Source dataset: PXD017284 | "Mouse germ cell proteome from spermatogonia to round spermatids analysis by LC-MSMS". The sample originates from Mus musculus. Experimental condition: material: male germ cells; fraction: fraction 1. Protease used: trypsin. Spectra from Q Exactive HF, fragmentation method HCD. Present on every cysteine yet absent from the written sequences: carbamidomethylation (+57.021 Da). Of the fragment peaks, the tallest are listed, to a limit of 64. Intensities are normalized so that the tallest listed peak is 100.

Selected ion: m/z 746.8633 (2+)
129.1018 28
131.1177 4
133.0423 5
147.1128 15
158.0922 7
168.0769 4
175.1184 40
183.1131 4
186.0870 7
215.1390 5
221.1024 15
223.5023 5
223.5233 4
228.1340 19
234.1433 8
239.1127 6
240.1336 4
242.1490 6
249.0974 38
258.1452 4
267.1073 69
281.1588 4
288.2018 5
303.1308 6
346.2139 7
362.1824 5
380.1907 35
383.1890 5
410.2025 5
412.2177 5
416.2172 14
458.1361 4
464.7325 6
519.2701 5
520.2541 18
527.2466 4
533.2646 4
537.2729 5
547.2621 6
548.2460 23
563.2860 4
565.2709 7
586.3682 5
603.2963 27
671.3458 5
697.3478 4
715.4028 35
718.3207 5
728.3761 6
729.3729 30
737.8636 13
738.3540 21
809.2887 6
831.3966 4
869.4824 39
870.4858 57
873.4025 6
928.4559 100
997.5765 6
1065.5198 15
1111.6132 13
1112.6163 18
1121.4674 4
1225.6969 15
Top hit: QGLEHPLDQHYR
Posterior probability: 0.99
Mods: none
Intensity explained: 38%
Bonds covered: 7 of 11
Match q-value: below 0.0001
Protein match: Poly [ADP-ribose] polymerase 2 (Parp2, O88554)
Organism: Mus musculus
Measured neutral mass: 1491.712 Da
Assigned peaks: 928.46 y7; 175.12 y1; 380.19 internal LEH; 603.30 y4; 548.25 b5-17; 738.35 precursor-17(2+); 1065.52 y8; 737.86 precursor-18(2+); 565.27 b5; 158.09 a2; 186.09 b2; 547.26 b5-18; 873.40 b8-17; 464.73 y7(2+); 410.20 b4-18; 718.32 y5; 362.18 internal LEH-18; 537.27 a5; 281.16 b3-18; 533.26 y8(2+); 831.40 y6; 168.08 b2-18